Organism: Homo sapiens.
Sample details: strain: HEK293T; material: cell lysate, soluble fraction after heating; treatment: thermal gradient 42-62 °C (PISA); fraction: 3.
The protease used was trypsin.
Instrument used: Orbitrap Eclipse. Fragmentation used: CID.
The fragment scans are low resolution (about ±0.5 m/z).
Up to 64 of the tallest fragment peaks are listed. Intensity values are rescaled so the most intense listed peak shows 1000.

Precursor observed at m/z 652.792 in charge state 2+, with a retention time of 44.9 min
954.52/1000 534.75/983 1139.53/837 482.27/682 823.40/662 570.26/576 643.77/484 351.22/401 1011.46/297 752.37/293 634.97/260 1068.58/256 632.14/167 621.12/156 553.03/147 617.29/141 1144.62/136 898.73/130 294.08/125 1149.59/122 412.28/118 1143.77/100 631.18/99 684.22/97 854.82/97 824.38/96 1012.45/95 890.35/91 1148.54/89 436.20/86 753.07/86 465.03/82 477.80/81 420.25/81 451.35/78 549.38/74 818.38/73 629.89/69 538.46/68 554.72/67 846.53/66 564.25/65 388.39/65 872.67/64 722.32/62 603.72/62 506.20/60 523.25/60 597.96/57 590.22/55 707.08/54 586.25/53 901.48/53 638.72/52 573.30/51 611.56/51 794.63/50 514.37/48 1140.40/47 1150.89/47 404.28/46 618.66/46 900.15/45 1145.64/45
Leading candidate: [TMTpro]-MGQMAMGGAM[Oxidation]
Confidence in the match: 99%
Mods: a TMTpro tag on the N-terminus and oxidation on M10
Cleavages seen: 8 of 9
Protein match: Non-POU domain-containing octamer-binding protein (NONO, Q15233)
Residues: 384-393
Protein's organism: Homo sapiens
Neutral mass: 1303.569 Da
Specificity: one end was not made by the enzyme
Residues the ladder does not order: G2-Q3
Explained peaks:
m/z 294.08: y_3
m/z 351.22: y_4
m/z 482.27: y_5
m/z 553.03: y_6
m/z 684.22: y_7
m/z 436.20: b_1
m/z 621.12: b_3
m/z 752.37: b_4
m/z 823.40: b_5
m/z 954.52: b_6
m/z 1011.46: b_7
m/z 1068.58: b_8
m/z 1139.53: b_9
m/z 643.77: p-H2O^2+
m/z 824.38: b_5 isotope
m/z 1012.45: b_7 isotope
m/z 1140.40: b_9 isotope